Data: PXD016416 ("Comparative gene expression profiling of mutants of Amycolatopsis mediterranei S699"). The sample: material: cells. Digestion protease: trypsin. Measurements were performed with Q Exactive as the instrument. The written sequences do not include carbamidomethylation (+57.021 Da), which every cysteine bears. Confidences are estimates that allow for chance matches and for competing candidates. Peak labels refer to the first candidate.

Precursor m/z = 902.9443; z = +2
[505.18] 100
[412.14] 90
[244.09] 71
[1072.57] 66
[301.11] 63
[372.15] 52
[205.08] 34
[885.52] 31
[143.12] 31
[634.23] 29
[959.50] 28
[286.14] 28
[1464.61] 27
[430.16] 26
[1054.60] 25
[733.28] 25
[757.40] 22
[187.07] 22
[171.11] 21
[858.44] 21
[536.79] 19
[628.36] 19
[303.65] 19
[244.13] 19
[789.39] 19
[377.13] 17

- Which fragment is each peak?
  205.08 y2; 377.13 y4; 505.18 y6; 634.23 y7; 733.28 y8; 171.11 b2; 628.36 b6; 757.40 b7; 858.44 b8; 959.50 b9; 1072.57 b10; 536.79 b10++; 187.07 y2-H2O; 430.16 y5-H2O; 1054.60 b10-H2O; 143.12 a2; 244.09 internal-AGD; 244.13 internal-KD; 286.14 internal-VEG; 301.11 internal-GAGD

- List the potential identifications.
  AVITKDETTIVEGAGDAD, almost certain

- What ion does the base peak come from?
  m/z 505.18 is labelled y6, which refers to the last 6 residues (GAGDAD), charge 1+.

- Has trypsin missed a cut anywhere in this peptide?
  1 left uncut: after K5.

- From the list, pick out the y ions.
  y2, y4, y6, y7 and y8.